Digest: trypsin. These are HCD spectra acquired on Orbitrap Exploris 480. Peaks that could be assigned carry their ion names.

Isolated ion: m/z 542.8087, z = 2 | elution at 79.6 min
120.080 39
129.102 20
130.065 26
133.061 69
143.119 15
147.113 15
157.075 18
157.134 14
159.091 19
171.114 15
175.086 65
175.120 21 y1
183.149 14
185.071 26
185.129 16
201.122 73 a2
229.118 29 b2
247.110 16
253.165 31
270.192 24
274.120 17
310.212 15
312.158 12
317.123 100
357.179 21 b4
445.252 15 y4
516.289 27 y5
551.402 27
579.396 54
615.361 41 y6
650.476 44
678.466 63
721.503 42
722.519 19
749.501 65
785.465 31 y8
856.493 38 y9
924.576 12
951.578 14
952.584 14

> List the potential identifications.
DIAGLVAAAQR (99%)